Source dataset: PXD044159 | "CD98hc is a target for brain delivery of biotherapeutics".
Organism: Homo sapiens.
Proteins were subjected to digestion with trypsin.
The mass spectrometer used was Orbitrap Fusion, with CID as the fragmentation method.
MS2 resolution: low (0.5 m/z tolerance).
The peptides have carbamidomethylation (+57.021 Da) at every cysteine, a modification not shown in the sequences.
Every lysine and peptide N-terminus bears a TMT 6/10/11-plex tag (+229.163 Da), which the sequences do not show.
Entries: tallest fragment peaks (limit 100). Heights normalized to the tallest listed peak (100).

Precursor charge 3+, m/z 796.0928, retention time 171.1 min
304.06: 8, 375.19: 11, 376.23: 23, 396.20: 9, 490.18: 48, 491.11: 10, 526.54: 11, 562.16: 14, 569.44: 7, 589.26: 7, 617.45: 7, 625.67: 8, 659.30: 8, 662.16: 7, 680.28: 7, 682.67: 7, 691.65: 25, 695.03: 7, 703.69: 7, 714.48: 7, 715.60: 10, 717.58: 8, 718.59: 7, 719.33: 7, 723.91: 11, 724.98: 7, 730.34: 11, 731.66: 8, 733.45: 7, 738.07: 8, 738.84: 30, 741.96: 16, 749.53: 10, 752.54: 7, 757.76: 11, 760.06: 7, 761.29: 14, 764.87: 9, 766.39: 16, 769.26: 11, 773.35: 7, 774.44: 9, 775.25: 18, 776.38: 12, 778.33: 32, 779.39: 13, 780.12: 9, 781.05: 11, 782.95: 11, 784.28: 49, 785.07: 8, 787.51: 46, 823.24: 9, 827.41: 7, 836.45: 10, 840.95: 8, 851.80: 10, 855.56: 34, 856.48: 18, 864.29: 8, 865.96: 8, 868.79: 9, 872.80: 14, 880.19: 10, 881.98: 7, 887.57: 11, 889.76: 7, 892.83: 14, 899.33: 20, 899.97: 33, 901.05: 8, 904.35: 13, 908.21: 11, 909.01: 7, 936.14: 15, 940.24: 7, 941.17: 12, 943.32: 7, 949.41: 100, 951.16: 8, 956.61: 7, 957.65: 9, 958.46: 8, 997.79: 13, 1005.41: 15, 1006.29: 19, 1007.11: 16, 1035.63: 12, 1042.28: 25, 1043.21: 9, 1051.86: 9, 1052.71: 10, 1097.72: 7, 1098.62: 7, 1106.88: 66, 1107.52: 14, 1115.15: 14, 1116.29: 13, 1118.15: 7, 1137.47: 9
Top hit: ILLQGTPVAQMTEDAVDAER (prob. 90%)
Elemental formula: C99[13C]4H173N26[15N]O35S; Precursor mass error: +6.4 ppm; Matched intensity: 34%; Backbone bonds with an ion: 10 of 19; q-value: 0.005; Source protein: Complement C3 (C3, P01024); Organism: Homo sapiens; Measured neutral mass: 2385.257 Da; Stretches of unproven order: I1-L3, Q4-T6, P7-M11, D14-A15
What each peak is: {"b16++": 949.41, "b19++": 1106.88, "y4+": 490.18, "b6+": 855.56, "b15++": 899.97, "b18++": 1042.28, "b11++": 691.65, "b6+ 13C": 856.48, "y7+": 775.25, "y14++": 766.39, "b12++": 741.96, "y9+": 1005.41, "y8+": 904.35, "y3+": 375.19, "y4+ 13C": 491.11, "y2+": 304.06, "b3+": 569.44, "y5+": 589.26}